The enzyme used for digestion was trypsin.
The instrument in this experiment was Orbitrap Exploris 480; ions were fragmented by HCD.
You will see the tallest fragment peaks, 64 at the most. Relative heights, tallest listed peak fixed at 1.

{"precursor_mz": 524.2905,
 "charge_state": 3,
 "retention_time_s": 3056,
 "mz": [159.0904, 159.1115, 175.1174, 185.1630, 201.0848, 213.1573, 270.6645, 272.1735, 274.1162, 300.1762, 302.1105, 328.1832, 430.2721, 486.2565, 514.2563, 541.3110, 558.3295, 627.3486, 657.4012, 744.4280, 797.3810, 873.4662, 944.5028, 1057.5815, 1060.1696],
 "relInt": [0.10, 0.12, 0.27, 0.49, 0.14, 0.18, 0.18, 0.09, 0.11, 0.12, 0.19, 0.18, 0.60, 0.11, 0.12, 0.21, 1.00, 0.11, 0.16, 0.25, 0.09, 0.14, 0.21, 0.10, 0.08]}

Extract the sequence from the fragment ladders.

At charge 3+, a precursor m/z of 524.2905 gives a neutral mass of 1569.850 Da.

y ions, from the C-terminus, starting at water plus a proton (19.018):
y1 175.1174: +156.0996 = R
y 430.2721: +255.1547 = perhaps R + V (order unknown)
y 558.3295: +128.0574 = Q
y 657.4012: +99.0717 = V
y 744.4280: +87.0268 = S
y 873.4662: +129.0382 = E
y 944.5028: +71.0366 = A
y 1057.5815: +113.0787 = L/I
Interval from the last y ion to the full peptide (MH+): 513.28 = a stretch that the mass alone does not identify

Here is the b series, read from the N-terminus and starting from a proton (1.007):
b2 213.1573: +212.1500 = perhaps L/I + V (order unknown)
b3 328.1832: +115.0259 = D
b4 514.2563: +186.0731 = W
b5 627.3486: +113.0923 = L/I

From these steps alone: <212.1500>DWLAESVQ<255.1547>R. L is written for L/I.

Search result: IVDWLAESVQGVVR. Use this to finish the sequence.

Gap 212.1500 -> IV (212.152)
Gap 255.1547 -> GVV (255.158)
Whole peptide: calculated 1569.851 Da, measured 1569.850.

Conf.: 99%
Fragment annotation: {"imm(W)": 159.0904, "y(1)": 175.1174, "a(2)": 185.1630, "internal-AE": 201.0848, "b(2)": 213.1573, "internal-DW-CO": 274.1162, "internal-DW": 302.1105, "b(3)": 328.1832, "y(4)": 430.2721, "b(4)": 514.2563, "y(5)-NH3": 541.3110, "y(5)": 558.3295, "b(5)": 627.3486, "y(6)": 657.4012, "y(7)": 744.4280, "y(8)": 873.4662, "y(9)": 944.5028, "y(10)": 1057.5815}